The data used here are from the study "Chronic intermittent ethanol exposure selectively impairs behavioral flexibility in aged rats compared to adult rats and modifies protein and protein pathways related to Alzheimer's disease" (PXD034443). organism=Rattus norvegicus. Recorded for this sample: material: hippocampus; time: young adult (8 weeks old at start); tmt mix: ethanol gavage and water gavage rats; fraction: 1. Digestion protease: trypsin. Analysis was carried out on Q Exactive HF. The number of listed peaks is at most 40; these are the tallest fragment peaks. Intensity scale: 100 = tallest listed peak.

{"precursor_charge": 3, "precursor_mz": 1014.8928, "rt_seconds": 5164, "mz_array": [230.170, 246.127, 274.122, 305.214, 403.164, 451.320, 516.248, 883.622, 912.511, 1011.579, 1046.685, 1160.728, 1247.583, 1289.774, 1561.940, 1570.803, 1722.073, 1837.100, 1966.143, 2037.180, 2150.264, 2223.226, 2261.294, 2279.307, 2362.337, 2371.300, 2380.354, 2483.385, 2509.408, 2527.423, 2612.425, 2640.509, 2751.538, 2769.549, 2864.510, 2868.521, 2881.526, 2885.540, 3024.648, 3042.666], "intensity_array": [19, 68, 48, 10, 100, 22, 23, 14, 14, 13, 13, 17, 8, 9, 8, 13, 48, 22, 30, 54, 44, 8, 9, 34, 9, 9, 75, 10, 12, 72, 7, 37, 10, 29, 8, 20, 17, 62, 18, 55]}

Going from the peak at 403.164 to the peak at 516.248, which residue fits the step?
Observed difference: 113.084. Matching residue: leucine or isoleucine (L/I). Residue mass: 113.084.

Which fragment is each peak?
  451.320 y(1) +K[TMTpro]
  883.622 y(2) +K[TMTpro]
  1046.685 y(3) +Y
  1160.728 y(4) +N
  1289.774 y(5) +E
  1722.073 y(6) +K[TMTpro]
  1837.100 y(7) +D
  1966.143 y(8) +E
  2037.180 y(9) +A
  2150.264 y(10) +L
  2279.307 y(11) +E
  2380.354 y(12) +T
  2527.423 y(13) +F
  2640.509 y(14) +L
  2769.549 y(15) +E
  274.122 b(2) +C[Carbamidomethyl]L
  403.164 b(3) +E
  516.248 b(4) +L
  2261.294 y(11)-H2O
  2362.337 y(12)-H2O
  2509.408 y(13)-H2O
  2751.538 y(15)-H2O
  246.127 a(2)
  3042.666 p
  305.214 cleaved tag

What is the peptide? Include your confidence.
  C[Carbamidomethyl]LELFTELAEDK[TMTpro]ENYK[TMTpro]K[TMTpro], high